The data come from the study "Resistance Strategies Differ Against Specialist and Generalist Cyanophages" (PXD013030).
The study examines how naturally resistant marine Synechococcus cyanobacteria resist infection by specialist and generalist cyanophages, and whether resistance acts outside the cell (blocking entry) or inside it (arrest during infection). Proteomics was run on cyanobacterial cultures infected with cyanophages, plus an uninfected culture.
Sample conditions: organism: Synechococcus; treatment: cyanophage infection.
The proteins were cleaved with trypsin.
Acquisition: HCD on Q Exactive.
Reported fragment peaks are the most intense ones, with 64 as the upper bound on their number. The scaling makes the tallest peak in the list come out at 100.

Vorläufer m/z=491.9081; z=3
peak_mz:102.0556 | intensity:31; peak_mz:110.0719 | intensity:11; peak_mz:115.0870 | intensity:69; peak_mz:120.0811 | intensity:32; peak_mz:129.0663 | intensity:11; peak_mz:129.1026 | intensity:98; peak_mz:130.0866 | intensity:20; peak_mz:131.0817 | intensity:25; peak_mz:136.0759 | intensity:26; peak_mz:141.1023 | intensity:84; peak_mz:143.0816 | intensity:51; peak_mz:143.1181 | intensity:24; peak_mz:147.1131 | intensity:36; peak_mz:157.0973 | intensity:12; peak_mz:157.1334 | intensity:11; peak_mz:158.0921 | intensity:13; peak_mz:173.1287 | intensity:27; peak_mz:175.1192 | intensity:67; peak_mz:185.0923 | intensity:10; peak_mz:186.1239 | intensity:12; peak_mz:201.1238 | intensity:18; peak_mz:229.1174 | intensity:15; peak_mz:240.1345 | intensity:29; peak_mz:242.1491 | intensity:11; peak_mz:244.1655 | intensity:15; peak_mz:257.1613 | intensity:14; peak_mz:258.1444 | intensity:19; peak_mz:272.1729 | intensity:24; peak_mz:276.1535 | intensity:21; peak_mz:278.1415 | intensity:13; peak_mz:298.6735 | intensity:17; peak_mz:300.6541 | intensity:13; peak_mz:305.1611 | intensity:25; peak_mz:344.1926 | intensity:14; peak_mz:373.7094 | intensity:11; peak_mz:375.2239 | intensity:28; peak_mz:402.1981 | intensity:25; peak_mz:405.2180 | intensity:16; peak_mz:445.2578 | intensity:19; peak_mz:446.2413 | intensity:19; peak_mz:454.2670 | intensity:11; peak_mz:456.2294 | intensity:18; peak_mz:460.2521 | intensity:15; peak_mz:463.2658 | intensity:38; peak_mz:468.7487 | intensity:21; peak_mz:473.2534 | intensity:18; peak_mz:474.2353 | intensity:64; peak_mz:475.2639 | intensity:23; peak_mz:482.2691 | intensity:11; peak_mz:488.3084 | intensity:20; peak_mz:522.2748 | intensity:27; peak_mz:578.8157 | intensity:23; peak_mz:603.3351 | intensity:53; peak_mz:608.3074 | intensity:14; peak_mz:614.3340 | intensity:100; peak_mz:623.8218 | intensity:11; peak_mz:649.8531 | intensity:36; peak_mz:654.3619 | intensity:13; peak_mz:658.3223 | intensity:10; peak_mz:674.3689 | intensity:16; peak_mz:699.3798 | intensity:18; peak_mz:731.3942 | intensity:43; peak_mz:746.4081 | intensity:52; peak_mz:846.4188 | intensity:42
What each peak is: 102.0556 (imm. E), 129.1026 (y1-H2O), 130.0866 (y1-NH3), 131.0817 (a1), 147.1131 (y1), 258.1444 (y2-H2O), 276.1535 (y2), 375.2239 (y3), 402.1981 (b3), 488.3084 (y4), 603.3351 (y5), 658.3223 (y12^2+), 674.3689 (y6), 731.3942 (y7), 846.4188 (y8)
Best candidate: (cam)-TKDPEDGADLVEK
Match confidence: 0.85
Lower-ranked matches: anything else [0.15]
Calculated monoisotopic mass: 1472.6995 Da
Mass error: +2.0 ppm
Share of listed intensity explained: 28%
Bond coverage: 10 of 12
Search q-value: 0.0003
Order taken from the database: K2-D3, P4-E5